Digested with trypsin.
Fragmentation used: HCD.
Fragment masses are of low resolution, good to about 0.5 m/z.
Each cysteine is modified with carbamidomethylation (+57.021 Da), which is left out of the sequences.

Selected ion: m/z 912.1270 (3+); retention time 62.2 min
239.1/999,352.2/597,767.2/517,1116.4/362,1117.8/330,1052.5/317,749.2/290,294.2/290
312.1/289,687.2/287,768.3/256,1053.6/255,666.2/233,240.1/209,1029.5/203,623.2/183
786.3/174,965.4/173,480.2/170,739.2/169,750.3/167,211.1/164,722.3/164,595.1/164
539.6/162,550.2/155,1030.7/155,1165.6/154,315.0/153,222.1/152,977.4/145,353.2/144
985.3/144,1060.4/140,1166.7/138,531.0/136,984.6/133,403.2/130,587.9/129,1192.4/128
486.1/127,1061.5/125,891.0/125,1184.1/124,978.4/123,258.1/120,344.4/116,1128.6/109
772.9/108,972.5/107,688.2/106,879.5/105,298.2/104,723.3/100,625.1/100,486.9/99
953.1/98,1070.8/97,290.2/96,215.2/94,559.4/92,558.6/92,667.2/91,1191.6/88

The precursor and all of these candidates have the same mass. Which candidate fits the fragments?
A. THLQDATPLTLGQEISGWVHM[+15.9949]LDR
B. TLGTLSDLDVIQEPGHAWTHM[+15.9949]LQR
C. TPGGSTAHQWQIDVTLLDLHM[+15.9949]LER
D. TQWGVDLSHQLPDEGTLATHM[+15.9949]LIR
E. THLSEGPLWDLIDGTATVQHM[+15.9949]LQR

Best fit: A
b and y ions with a match: 27 for A, 4 for B, 1 for C, 5 for D and 9 for E.

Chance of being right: 99%
Fragment annotation:
y2 290.2
y3 403.2
y4 550.2
y5 687.2
y6 786.3
y7 972.5
y8 1029.5
y9 1116.4
y15^2 879.5
y17^2 984.6
y19^2 1070.8
y21^2 1192.4
b2 239.1
b3 352.2
b4 480.2
b5 595.1
b5^2 298.2
b6 666.2
b7 767.2
b9 977.4
b11 1191.6
b12^2 625.1
b7-18 749.2
a2 211.1
b3 13C 353.2
b6 13C 667.2
y5 13C 688.2
b7-18 13C 750.3
b7 13C 768.3
y8 13C 1030.7